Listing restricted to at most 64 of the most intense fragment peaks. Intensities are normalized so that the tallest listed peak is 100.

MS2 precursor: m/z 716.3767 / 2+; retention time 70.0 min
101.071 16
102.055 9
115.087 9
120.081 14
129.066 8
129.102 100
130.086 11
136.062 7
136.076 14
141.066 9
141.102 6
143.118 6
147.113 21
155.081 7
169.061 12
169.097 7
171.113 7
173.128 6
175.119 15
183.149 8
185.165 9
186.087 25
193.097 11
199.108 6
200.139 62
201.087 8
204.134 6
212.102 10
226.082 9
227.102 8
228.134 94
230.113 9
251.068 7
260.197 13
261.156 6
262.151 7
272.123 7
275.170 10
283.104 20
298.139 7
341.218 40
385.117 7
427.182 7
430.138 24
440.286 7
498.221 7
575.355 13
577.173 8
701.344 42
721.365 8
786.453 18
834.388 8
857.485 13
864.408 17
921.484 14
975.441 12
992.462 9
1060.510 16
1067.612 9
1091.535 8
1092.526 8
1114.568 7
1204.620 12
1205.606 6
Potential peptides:
1) [Carbamidomethyl]-VALVQYPEAEAGK: 0.70
Measured neutral mass: 1430.739 Da
Fragment ions:
mz,ion
101.071,Q immonium
102.055,E immonium
129.066,int. AG
129.102,a1
130.086,y1-NH3
136.076,Y immonium
147.113,y1
199.108,int. PE-CO
200.139,a2
201.087,int. EA
204.134,y2
227.102,int. PE
228.134,b2
272.123,int. AEA
275.170,y3
298.139,int. PEA
341.218,b3
427.182,int. PEAE
440.286,b4
498.221,int. PEAEA
701.344,y7
864.408,y8
975.441,y9-NH3
992.462,y9
1091.535,y10
1204.620,y11

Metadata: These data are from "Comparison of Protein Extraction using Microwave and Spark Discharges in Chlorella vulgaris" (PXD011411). The sample analysed here came from Chlorella vulgaris. Experimental condition: material: whole cells; treatment: spark discharge; extract: pellet; time: directly processed. Protein cleavage by trypsin. Mass spectrometer: Q Exactive. Fragmentation method: HCD.